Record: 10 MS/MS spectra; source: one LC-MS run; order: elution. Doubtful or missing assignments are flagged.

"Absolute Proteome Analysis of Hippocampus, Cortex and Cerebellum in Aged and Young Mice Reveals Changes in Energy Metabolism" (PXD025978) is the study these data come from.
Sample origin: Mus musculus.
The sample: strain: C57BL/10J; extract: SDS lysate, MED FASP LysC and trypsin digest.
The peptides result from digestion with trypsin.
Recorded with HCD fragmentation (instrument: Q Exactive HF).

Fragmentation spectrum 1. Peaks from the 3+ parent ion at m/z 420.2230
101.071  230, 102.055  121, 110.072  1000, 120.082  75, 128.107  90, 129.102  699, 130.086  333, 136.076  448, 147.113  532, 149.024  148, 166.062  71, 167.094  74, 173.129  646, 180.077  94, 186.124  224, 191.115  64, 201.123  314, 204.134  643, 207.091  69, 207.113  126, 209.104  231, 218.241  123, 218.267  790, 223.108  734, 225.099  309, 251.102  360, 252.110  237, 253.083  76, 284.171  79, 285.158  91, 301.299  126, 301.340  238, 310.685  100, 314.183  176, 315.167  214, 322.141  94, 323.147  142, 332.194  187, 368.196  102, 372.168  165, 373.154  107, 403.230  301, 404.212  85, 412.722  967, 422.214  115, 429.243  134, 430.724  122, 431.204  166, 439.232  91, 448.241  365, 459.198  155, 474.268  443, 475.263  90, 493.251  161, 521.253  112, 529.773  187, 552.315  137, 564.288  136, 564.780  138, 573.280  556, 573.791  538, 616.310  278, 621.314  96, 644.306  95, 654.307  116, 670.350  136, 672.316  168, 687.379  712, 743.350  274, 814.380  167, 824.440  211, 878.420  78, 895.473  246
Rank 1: ISYAHNVAAQGK [firm]
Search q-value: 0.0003
Protein match: Rab GDP dissociation inhibitor alpha (Gdi1, P50396)
Order taken from the database: I1-S2, N6-V7
Explained peaks:
mz,ion
147.11,y1
204.13,y2
332.19,y3
403.23,y4
474.27,y5
687.38,y7
824.44,y8
412.72,y8²⁺
895.47,y9
448.24,y9²⁺
529.77,y10²⁺
201.12,b2
129.10,y1-H2O
130.09,y1-NH3
186.12,y2-H2O
314.18,y3-H2O
315.17,y3-NH3
670.35,y7-NH3
404.21,y8-NH3²⁺
564.29,y11-H2O²⁺
564.78,y11-NH3²⁺
173.13,a2
209.10,int. AH
223.11,int. SY-CO
251.10,int. SY
252.11,int. HN
285.16,int. NVA
322.14,int. SYA
323.15,int. AHN
372.17,int. YAH
422.21,int. AHNV
459.20,int. SYAH
101.07,imm Q
110.07,imm H
136.08,imm Y

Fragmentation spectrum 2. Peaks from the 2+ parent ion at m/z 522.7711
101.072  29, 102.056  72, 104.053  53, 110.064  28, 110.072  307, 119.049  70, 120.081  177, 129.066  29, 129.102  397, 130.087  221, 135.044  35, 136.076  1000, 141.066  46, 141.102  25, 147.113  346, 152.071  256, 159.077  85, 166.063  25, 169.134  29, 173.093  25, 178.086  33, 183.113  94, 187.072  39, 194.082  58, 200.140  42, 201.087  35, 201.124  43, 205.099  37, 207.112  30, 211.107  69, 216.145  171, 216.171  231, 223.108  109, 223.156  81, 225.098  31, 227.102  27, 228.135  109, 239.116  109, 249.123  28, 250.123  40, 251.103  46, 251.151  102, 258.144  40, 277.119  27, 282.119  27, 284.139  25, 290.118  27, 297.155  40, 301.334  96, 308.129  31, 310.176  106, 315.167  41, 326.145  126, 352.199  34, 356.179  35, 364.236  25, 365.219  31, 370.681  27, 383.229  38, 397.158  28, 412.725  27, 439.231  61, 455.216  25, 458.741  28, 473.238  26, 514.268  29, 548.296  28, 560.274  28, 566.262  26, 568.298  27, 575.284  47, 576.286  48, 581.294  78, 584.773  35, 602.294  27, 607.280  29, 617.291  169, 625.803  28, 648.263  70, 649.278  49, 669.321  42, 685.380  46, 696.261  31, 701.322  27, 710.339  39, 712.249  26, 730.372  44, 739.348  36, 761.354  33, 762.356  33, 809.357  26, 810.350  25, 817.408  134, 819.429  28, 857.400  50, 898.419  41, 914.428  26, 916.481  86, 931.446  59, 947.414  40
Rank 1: LNSIGSYYK [firm]
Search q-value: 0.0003
Protein match: Delta(24)-sterol reductase (Dhcr24, Q8VCH6)
Order taken from the database: none
Explained peaks:
mz,ion
147.11,y1
310.18,y2
473.24,y3
560.27,y4
617.29,y5
730.37,y6
817.41,y7
931.45,y8
228.14,b2
315.17,b3
898.42,b8
129.10,y1-H2O
130.09,y1-NH3
914.43,y8-NH3
211.11,b2-NH3
297.16,b3-H2O
200.14,a2
258.14,int. SIG
136.08,imm Y

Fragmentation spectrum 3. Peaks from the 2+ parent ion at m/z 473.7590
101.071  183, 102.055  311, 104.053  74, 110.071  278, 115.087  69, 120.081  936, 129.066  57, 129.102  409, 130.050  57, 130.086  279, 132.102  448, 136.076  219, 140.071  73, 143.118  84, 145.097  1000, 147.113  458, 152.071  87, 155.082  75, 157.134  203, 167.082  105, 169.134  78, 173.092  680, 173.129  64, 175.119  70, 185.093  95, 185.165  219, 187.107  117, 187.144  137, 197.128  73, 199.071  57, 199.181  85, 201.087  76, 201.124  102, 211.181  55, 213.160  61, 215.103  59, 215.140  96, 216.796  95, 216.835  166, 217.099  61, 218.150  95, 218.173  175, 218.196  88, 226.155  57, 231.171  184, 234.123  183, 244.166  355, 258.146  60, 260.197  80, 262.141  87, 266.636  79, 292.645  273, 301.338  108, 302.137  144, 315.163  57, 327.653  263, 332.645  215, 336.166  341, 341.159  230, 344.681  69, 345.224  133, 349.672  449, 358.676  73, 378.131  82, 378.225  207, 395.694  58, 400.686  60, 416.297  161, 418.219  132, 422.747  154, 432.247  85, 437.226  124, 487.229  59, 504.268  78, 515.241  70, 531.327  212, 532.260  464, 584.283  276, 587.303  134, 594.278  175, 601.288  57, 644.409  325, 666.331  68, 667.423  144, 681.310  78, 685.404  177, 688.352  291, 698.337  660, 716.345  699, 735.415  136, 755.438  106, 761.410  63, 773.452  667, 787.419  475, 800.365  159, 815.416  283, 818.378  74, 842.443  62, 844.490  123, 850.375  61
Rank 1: NFRNPSVL [firm]
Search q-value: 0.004
Protein match: Gamma-enolase (Eno2, P17183)
Order taken from the database: N1-F2
Explained peaks:
mz,ion
132.10,y1
231.17,y2
685.40,y6
418.22,b3
532.26,b4
266.64,b4²⁺
315.16,b5²⁺
716.35,b6
358.68,b6²⁺
815.42,b7
213.16,y2-H2O
515.24,b4-NH3
698.34,b6-H2O
349.67,b6-H2O²⁺
234.12,a2
504.27,a4
688.35,a6
787.42,a7
120.08,imm F

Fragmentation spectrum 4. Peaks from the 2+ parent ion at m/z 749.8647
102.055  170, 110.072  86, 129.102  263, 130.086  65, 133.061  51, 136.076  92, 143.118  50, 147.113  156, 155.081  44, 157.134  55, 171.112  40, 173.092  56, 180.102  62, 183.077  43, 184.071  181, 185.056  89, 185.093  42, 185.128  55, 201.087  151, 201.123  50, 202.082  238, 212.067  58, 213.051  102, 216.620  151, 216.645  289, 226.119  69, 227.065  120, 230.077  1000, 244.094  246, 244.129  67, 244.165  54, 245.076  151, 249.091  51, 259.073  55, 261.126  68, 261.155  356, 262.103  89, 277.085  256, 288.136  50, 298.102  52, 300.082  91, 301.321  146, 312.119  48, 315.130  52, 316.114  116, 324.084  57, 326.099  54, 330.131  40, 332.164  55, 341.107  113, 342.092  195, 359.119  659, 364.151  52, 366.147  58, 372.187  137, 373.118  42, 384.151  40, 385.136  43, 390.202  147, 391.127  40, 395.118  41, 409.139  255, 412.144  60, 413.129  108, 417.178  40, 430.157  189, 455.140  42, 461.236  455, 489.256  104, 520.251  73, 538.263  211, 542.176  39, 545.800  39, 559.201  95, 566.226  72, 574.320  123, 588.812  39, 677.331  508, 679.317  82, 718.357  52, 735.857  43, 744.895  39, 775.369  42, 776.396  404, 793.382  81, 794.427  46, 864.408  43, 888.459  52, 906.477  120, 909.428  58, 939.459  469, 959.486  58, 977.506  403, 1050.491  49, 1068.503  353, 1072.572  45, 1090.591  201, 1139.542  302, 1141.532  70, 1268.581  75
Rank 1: IGEHTPSALAIM[+15.9949]EN [firm]
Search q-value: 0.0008
Protein match: Fructose-bisphosphate aldolase A (Aldoa, P05064)
Order taken from the database: I1-G2, E3-T5, S7-A8
Explained peaks:
mz,ion
133.06,y1
262.10,y2
409.14,y3
864.41,y8
171.11,b2
538.26,b5
793.38,b8
906.48,b9
977.51,b10
489.26,b10²⁺
1090.59,b11
545.80,b11²⁺
244.09,y2-H2O
245.08,y2-NH3
391.13,y3-H2O
520.25,b5-H2O
775.37,b8-H2O
888.46,b9-H2O
959.49,b10-H2O
1072.57,b11-H2O
143.12,a2
102.06,imm E
110.07,imm H

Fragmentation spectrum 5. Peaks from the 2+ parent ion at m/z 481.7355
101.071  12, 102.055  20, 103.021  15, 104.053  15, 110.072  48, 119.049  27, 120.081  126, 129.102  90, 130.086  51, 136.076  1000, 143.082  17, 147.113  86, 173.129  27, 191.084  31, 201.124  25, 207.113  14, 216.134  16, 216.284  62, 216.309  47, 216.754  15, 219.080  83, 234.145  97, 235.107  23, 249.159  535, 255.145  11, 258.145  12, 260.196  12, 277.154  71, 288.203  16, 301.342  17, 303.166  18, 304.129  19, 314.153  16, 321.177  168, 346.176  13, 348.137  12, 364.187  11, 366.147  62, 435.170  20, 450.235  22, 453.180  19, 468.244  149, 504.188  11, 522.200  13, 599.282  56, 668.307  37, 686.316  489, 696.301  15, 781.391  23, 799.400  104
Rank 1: YLSMFSSK [firm]
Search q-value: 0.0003
Protein match: Coronin-1A (Coro1a, O89053)
Order taken from the database: none
Explained peaks:
mz,ion
147.11,y1
234.15,y2
321.18,y3
468.24,y4
599.28,y5
686.32,y6
799.40,y7
277.15,b2
364.19,b3
129.10,y1-H2O
130.09,y1-NH3
216.13,y2-H2O
303.17,y3-H2O
450.24,y4-H2O
668.31,y6-H2O
781.39,y7-H2O
346.18,b3-H2O
249.16,a2
173.13,int. LS-CO
191.08,int. SM-CO
201.12,int. LS
207.11,int. FS-CO
219.08,int. SM
235.11,int. FS
348.14,int. SMF-H2O
366.15,int. SMF
453.18,int. SMFS
104.05,imm M
120.08,imm F
136.08,imm Y

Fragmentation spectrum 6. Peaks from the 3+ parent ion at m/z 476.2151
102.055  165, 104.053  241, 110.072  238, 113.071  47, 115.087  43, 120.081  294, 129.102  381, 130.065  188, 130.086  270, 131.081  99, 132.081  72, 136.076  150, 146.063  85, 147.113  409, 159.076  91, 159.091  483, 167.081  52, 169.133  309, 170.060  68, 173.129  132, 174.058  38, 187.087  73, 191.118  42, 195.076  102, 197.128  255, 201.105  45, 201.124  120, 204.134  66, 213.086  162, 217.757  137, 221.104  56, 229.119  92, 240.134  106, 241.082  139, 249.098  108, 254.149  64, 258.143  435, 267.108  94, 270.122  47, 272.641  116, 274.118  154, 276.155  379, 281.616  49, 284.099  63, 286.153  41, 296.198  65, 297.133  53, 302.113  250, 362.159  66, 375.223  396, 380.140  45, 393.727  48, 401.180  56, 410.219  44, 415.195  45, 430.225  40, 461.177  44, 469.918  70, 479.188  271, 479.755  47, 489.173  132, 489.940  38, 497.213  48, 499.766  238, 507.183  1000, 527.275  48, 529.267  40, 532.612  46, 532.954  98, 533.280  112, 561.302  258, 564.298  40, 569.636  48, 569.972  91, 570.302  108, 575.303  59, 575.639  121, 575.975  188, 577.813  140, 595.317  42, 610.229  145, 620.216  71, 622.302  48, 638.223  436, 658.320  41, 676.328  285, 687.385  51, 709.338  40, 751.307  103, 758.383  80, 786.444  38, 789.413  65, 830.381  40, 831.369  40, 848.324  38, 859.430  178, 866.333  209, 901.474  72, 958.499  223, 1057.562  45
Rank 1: EEE[-18.0106]HMIDWVEK [tentative]; alternatively EE[-18.0106]EHMIDWVEK [speculative]; alternatively E[-18.0106]EEHMIDWVEK [speculative]
Protein match: ATP synthase peripheral stalk subunit b, mitochondrial (Atp5pb, Q9CQQ7)
Explained peaks for the first candidate:
mz,ion
147.11,y1
276.16,y2
375.22,y3
561.30,y4
676.33,y5
789.41,y6
507.18,b4
638.22,b5
751.31,b6
866.33,b7
129.10,y1-H2O
130.09,y1-NH3
258.14,y2-H2O
272.64,y4-NH3²⁺
658.32,y5-H2O
241.08,b2-H2O
489.17,b4-H2O
620.22,b5-H2O
848.32,b7-H2O
102.06,a1
479.19,a4
610.23,a5
201.12,int. ID-CO
221.10,int. E[-18.0106]H-CO
229.12,int. ID
249.10,int. E[-18.0106]H
274.12,int. DW-CO
286.15,int. WV
302.11,int. DW
380.14,int. E[-18.0106]HM
401.18,int. DWV
415.20,int. IDW
104.05,imm M
110.07,imm H
159.09,imm W

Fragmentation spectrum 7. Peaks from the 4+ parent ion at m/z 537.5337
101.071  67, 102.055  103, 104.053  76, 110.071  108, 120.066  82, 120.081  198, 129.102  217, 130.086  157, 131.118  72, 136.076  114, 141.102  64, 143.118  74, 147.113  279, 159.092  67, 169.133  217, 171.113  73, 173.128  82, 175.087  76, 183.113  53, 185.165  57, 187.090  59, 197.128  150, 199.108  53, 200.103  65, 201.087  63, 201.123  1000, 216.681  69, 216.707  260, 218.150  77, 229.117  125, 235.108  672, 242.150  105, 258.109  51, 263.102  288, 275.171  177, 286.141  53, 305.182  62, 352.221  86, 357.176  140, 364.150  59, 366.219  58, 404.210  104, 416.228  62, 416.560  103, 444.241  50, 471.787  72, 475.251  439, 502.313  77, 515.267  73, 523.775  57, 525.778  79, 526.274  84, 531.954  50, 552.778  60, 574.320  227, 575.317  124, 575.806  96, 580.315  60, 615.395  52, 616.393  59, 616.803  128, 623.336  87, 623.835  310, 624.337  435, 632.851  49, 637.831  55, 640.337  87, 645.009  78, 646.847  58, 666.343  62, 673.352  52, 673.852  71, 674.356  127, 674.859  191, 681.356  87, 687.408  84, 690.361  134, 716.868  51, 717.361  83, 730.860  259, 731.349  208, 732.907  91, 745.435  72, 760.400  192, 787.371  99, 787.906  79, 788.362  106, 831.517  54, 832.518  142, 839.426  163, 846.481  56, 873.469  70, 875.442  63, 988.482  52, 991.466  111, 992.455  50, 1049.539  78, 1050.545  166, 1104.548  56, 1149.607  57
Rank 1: DIGAIPRVHAEN[+0.9840]GELVAEGAK [firm]
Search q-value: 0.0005
Protein match: Dihydropyrimidinase-related protein 5 (Dpysl5, Q9EQF6)
Order taken from the database: D1-I2, P6-E11
Explained peaks:
mz,ion
147.11,y1
218.15,y2
275.17,y3
404.21,y4
475.25,y5
574.32,y6
687.41,y7
873.47,y9
988.48,y10
839.43,y16²⁺
640.34,y19³⁺
229.12,b2
286.14,b3
357.18,b4
580.32,b11²⁺
637.83,b12²⁺
666.34,b13²⁺
730.86,b14²⁺
129.10,y1-H2O
130.09,y1-NH3
201.12,a2
242.15,int. IGA
258.11,int. AEG
102.06,imm E
110.07,imm H

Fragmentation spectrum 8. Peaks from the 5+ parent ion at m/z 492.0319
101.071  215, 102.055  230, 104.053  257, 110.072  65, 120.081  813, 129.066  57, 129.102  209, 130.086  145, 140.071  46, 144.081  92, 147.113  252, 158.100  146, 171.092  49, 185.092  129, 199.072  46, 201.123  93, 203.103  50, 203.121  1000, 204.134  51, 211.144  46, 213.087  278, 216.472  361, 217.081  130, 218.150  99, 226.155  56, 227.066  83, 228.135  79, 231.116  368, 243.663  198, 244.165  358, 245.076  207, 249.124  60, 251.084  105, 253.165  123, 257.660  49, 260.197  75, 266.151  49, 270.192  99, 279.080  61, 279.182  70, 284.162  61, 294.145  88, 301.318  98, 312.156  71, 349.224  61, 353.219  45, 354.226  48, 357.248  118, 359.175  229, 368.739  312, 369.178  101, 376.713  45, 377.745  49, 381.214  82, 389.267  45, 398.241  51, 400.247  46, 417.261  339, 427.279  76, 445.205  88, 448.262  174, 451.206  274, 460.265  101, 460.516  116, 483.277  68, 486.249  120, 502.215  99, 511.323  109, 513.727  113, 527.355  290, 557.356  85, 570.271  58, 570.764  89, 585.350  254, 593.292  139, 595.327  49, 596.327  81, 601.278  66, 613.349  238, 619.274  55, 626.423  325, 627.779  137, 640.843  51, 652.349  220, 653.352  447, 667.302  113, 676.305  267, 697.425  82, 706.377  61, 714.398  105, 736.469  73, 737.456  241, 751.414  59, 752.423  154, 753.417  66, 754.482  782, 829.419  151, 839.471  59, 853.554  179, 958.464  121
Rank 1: LRFPAEDEFPDLSSHNN[+0.9840]HMAK [good]; alternatively LRFPAEDEFPDLSSHN[+0.9840]NHMAK [speculative]
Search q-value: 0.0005
Protein match: Creatine kinase B-type (Ckb, Q04447)
Order taken from the database: L1-R2, S13-N16, H18-M19
Explained peaks for the first candidate:
mz,ion
147.11,y1
218.15,y2
486.25,y4
601.28,y5
513.73,y9²⁺
570.27,y10²⁺
627.78,y11²⁺
676.31,y12²⁺
451.21,y12³⁺
270.19,b2
417.26,b3
257.66,b4²⁺
585.35,b5
714.40,b6
829.42,b7
958.46,b8
129.10,y1-H2O
130.09,y1-NH3
201.12,y2-NH3
667.30,y12-H2O²⁺
253.17,b2-NH3
389.27,a3
557.36,a5
445.21,int. FPAE
102.06,imm E
104.05,imm M
110.07,imm H
120.08,imm F

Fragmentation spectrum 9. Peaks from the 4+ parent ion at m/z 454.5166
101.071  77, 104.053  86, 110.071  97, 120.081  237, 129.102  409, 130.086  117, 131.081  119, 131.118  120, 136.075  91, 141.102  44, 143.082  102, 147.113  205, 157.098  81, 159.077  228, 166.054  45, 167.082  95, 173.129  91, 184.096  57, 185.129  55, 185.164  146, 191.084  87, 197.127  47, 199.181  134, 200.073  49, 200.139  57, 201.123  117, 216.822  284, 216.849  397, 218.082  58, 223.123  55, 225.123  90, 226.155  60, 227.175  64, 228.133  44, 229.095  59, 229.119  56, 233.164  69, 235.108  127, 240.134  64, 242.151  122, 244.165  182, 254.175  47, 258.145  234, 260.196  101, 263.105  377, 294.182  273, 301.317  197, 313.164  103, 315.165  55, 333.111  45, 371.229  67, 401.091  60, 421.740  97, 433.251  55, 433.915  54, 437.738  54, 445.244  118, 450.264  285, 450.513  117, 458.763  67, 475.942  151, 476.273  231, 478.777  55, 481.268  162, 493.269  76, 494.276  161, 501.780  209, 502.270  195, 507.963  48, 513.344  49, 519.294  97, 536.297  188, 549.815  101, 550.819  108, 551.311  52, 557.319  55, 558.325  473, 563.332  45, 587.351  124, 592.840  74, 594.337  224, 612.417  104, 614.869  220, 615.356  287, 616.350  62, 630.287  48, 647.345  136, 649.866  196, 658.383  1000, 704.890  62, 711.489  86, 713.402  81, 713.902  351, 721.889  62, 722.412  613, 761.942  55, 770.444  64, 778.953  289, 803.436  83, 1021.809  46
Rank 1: TGVLQSLLGRNLMRQK with an M+1 precursor [firm]
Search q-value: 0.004
Protein match: Mitochondrial Rho GTPase 1 (Rhot1, Q8BG51)
Order taken from the database: T1-G2, G9-R14
Explained peaks:
mz,ion
147.11,y1
501.78,y8²⁺
558.33,y9²⁺
614.87,y10²⁺
658.38,y11²⁺
722.41,y12²⁺
778.95,y13²⁺
159.08,b2
258.15,b3
371.23,b4
770.44,b14²⁺
129.10,y1-H2O
130.09,y1-NH3
493.27,y8-NH3²⁺
549.82,y9-NH3²⁺
649.87,y11-NH3²⁺
713.40,y12-H2O²⁺
713.90,y12-NH3²⁺
240.13,b3-H2O
131.08,a2
101.07,imm Q
104.05,imm M

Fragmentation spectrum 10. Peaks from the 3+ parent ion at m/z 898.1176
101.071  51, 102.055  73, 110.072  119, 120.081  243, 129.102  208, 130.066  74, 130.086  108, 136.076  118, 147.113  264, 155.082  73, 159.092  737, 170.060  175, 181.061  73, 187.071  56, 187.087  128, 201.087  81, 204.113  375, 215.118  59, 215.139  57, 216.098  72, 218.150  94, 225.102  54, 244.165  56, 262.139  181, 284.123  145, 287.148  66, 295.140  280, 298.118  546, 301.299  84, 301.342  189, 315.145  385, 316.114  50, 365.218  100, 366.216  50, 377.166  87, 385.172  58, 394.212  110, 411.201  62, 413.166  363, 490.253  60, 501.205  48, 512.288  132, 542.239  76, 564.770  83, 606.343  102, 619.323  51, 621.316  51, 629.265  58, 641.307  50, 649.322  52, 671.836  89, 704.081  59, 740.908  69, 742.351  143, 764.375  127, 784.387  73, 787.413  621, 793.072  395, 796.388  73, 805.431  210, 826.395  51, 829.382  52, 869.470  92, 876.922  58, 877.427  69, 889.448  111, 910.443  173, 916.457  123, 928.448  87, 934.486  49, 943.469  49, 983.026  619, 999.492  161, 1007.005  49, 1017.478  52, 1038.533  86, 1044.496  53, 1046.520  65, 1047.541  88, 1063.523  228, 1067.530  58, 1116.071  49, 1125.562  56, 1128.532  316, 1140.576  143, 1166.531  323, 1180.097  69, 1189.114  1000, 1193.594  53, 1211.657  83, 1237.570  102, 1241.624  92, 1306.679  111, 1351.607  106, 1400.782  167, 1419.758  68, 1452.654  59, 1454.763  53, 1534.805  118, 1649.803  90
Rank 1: WQPGEEPAGSVVQDSRLETIFFAK with an M+1 precursor [good]
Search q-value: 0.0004
Protein match: Ubiquitin carboxyl-terminal hydrolase isozyme L5 (Uchl5, Q9WUP7)
Order taken from the database: W1-Q2, G4-E5, P7-V12, Q13-D14, S15-I20
Explained peaks:
mz,ion
147.11,y1
218.15,y2
365.22,y3
512.29,y4
606.34,y10²⁺
1454.76,y12
983.03,y18²⁺
1047.54,y19²⁺
1140.58,y21²⁺
1189.11,y22²⁺
793.07,y22³⁺
315.15,b2
1237.57,b12
129.10,y1-H2O
130.09,y1-NH3
1038.53,y19-H2O²⁺
1180.10,y22-H2O²⁺
298.12,b2-NH3
910.44,b17-NH3²⁺
287.15,a2
216.10,int. AGS
284.12,int. PGE
316.11,int. GEE
413.17,int. PGEE
101.07,imm Q
102.06,imm E
120.08,imm F
159.09,imm W